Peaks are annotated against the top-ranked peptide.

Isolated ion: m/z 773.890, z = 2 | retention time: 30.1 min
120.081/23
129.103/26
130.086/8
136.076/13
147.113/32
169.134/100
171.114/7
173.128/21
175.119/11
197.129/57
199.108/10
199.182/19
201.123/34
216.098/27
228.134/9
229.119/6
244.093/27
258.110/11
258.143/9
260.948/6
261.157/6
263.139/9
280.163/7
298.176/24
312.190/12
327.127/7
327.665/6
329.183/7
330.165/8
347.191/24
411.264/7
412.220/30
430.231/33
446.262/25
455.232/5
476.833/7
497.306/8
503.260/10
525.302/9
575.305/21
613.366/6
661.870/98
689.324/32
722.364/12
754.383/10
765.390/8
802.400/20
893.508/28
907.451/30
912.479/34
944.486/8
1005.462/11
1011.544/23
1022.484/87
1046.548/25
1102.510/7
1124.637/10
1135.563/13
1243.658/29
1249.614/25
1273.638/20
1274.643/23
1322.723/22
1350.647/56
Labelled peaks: 147.113 [y1+] | 347.191 [y3+] | 446.262 [y4+] | 575.305 [y5+] | 722.364 [y6+] | 907.451 [y8+] | 1022.484 [y9+] | 1135.563 [y10+] | 1249.614 [y11+] | 1350.647 [y12+] | 197.129 [b2+] | 298.176 [b3+] | 412.220 [b4+] | 525.302 [b5+] | 754.383 [b7+] | 129.103 [y1-H2O+] | 130.086 [y1-NH3+] | 258.143 [y2-H2O+] | 329.183 [y3-H2O+] | 330.165 [y3-NH3+] | 1005.462 [y9-NH3+] | 280.163 [b3-H2O+] | 169.134 [a2+] | 497.306 [a5+] | 765.390 [precursor-NH3++] | 171.114 [internal-VA] | 173.128 [internal-VT-CO] | 201.123 [internal-VT] | 216.098 [internal-TN] | 228.134 [internal-NL] | 229.119 [internal-LN(+0.98)] | 120.081 [imm(F)]
Candidate: PVTNLN(+0.98)NAFEVAEK (prob. 95%) or PVTNLNN(+0.98)AFEVAEK (prob. 5%)
Localization is not certain.
PTMs: deamidation on N6 | Formula: C68H107N17O24 | Calculated monoisotopic mass: 1545.7675 Da | Organism: Homo sapiens | Residues whose order the peaks leave open: P1-V2, A12-E13

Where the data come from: Sampled organism(s): Homo sapiens. Conditions of this sample: run type: fraction series; strain: Hep3B; material: cells; health: hepatocellular carcinoma; method: Q Exactive, data-dependent LC-MS/MS; fraction: fraction 19. The fragments were produced by HCD.